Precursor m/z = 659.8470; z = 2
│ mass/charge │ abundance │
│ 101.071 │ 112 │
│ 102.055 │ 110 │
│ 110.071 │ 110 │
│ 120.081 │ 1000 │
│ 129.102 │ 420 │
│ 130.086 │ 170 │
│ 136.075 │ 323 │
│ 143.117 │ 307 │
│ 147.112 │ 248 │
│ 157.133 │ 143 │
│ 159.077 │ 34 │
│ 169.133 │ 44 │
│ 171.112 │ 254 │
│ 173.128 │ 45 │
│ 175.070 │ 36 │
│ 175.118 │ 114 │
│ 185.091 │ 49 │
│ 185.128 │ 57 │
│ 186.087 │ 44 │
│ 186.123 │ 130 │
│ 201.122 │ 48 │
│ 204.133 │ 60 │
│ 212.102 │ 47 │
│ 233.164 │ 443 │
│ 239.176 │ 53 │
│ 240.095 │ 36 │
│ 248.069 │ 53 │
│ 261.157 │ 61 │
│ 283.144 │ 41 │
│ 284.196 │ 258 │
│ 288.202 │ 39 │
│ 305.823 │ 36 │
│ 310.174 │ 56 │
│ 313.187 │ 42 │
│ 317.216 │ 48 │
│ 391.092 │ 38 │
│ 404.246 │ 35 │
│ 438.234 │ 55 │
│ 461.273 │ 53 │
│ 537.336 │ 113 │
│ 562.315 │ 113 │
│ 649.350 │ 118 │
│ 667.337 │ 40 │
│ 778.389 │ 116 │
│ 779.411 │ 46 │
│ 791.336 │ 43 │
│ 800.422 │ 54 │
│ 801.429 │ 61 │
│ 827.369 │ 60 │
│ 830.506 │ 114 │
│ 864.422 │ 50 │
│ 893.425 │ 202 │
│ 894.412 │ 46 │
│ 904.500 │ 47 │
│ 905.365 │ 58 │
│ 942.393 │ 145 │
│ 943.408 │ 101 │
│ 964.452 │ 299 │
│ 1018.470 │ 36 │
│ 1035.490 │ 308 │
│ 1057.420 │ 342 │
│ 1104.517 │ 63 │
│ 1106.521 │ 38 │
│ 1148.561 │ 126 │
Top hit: GILAADESTGSIGK
Probability correct: 99%
Monoisotopic mass: 1317.6776 Da; Bond coverage: 12 of 13; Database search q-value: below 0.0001; Source protein: Fructose-bisphosphate aldolase (MEDL_41564, A0A8S3T4S1)
Marked peaks: y1 = 147.112, y2 = 204.133, y3 = 317.216, y4 = 404.246, y5 = 461.273, y6 = 562.315, y7 = 649.350, y8 = 778.389, y9 = 893.425, y10 = 964.452, y11 = 1035.490, y12 = 1148.561, b2 = 171.112, b3 = 284.196, y1-H2O = 129.102, y1-NH3 = 130.086, y2-H2O = 186.123, y11-NH3 = 1018.470, a2 = 143.117, imm(E) = 102.055

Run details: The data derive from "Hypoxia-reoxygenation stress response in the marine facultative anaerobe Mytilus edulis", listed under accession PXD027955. Species of origin: Mytilus edulis. Recorded for this sample: material: digestive gland mitochondria; extract: phosphoprotein enrichment; treatment: normoxic control. Enzyme: trypsin. The experiment used Q Exactive as its mass spectrometer.